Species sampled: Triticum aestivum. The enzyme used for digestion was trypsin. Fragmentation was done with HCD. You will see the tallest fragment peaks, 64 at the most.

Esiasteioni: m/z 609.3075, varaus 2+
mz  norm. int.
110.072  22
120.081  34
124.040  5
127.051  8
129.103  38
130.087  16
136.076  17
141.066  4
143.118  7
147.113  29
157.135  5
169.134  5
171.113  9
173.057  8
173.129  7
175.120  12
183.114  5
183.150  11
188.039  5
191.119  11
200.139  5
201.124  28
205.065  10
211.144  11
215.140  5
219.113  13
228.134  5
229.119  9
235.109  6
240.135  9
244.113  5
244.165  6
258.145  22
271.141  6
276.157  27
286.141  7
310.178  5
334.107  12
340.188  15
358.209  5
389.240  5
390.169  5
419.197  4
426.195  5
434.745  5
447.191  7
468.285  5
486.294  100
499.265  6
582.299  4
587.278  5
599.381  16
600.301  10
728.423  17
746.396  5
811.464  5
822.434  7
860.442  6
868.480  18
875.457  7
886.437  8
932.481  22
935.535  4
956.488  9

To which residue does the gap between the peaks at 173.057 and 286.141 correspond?
Difference 113.084, in line with leucine or isoleucine (L/I) (residue mass 113.084).

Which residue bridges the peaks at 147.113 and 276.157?
A residue mass of 129.043, that of glutamate (E), matches the observed gap of 129.044.

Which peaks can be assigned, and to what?
147.113 (y1 +K); 276.157 (y2 +E); 389.240 (y3 +I); 486.294 (y4 +P); 599.381 (y5 +I); 728.423 (y6 +E); 875.457 (y7 +M[Oxidation]); 932.481 (y8 +G); 173.057 (b2 +GD); 286.141 (b3 +L); 129.103 (y1-H2O); 130.087 (y1-NH3); 468.285 (y4-H2O); 811.464 (y7-CH4SO); 868.480 (y8-CH4SO); 258.145 (a3); 600.301 (precursor-H2O 2+); 334.107 (int(GM[Oxidation]E)); 340.188 (int(EIP)); 390.169 (int(M[Oxidation]EI)); 447.191 (int(LGM[Oxidation]E))

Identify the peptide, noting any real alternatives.
GDLGM[Oxidation]EIPIEK
Confidence: 0.99
Could also be: none in contention

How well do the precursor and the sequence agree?
Compared with the calculated m/z (609.3077), the error amounts to -0.4 ppm.

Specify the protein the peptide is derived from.
Pyruvate kinase (LOC123092259, A0A3B6ITJ8), residues 263 to 273 (other genes whose proteins hold it: 2).

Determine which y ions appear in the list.
y1, y2, y3, y4, y5, y6, y7 and y8.